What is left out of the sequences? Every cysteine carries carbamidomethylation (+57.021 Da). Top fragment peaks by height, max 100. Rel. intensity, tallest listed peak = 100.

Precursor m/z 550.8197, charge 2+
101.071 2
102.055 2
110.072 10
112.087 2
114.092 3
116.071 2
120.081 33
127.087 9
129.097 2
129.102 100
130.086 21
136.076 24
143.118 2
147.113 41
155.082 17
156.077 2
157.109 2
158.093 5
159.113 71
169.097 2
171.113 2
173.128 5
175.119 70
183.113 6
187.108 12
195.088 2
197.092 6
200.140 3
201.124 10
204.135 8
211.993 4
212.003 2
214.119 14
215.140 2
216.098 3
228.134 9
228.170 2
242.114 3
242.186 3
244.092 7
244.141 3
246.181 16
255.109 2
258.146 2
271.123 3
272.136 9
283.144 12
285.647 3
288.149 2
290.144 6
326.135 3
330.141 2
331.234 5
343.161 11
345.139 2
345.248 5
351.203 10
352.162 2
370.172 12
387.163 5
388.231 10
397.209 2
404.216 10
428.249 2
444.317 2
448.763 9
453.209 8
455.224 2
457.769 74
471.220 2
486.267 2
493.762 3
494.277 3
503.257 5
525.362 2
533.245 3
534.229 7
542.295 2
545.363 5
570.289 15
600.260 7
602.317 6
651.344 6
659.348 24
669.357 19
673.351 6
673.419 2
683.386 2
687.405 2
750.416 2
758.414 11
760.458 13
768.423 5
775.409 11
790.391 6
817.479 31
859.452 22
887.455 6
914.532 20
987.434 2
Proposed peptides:
1. SVPGSQTVVVK | 0.99
Modified residues: none | Calculated mass: 1099.6237 Da | Error: +1.0 ppm | Share of listed intensity explained: 46% | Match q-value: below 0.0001 | Organism: Homo sapiens | Measured neutral mass: 1099.625 Da | Specificity: one end was not made by the enzyme
Fragment ions:
  101.071 immonium Q
  129.102 y(1)-H2O+
  130.086 y(1)-NH3+
  147.113 y(1)+
  159.113 a(2)+
  169.097 b(2)-H2O+
  187.108 b(2)+
  228.170 y(2)-H2O+
  242.114 PGS internal
  246.181 y(2)+
  345.248 y(3)+
  370.172 PGSQ internal
  428.249 QTVV internal
  444.317 y(4)+
  448.763 y(9)-H2O++
  457.769 y(9)++
  471.220 PGSQT internal
  545.363 y(5)+
  570.289 PGSQTV internal
  673.419 y(6)+
  760.458 y(7)+
  817.479 y(8)+
  914.532 y(9)+

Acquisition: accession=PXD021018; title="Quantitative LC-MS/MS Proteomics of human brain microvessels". The sample originates from Homo sapiens. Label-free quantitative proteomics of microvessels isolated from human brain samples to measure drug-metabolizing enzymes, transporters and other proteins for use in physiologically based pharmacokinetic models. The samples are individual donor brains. Brain microvessel protein solubilised with sodium deoxycholate, FASP digestion with Lys-C and trypsin, C18 desalting; 180 min reversed-phase gradient on UltiMate 3000 nanoLC coupled to Q Exactive HF, positive mode data-dependent acquisition. Conditions of this sample: material: brain microvessels; extract: tryptic peptides (FASP). The protease here was trypsin. Precursors were fragmented using HCD; instrument: Q Exactive HF.